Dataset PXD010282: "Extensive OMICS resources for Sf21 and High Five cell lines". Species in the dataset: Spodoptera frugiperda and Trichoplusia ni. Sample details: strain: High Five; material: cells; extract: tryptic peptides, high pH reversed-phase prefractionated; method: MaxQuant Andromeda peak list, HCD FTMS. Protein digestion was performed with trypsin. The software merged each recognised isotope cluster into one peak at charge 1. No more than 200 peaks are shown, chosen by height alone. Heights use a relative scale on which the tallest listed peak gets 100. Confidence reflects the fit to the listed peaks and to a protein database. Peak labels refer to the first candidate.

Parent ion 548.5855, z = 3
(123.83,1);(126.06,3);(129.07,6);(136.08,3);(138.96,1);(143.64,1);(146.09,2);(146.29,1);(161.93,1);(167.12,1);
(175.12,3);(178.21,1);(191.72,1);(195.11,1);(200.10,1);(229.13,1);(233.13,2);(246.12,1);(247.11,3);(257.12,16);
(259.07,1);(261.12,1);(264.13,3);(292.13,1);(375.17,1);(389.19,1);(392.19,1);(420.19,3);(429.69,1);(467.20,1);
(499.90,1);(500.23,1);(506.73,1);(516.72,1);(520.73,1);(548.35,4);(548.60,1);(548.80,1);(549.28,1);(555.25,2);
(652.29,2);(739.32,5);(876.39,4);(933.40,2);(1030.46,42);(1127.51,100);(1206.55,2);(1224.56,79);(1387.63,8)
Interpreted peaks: b_2 129.07 | imm Y 136.08 | int. PP-CO 167.12 | y_1 175.12 | int. PP 195.11 | int. AQ 200.10 | a_3 229.13 | int. YP-CO 233.13 | b_3 257.12 | int. YP 261.12 | int. QY-CO 264.13 | int. QY 292.13 | int. PPGH 389.19 | a_4 392.19 | b_4 420.19 | y_8-H2O++ 429.69 | y_9++ 467.20 | y_10-H2O++ 506.73 | y_11-H2O++ 555.25 | y_6 652.29 | y_7 739.32 | y_8 876.39 | y_9 933.40 | y_10 1030.46 | y_11 1127.51 | y_12-H2O 1206.55 | y_12 1224.56 | y_13 1387.63
Best candidate: GAQYPPPGHSSSSSER (confidence 0.99)
Chemical formula: C68H102N22O26; Precursor error: +0.7 ppm; Matched intensity: 92%; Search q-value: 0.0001; Species: Trichoplusia ni; Precursor neutral mass: 1642.735 Da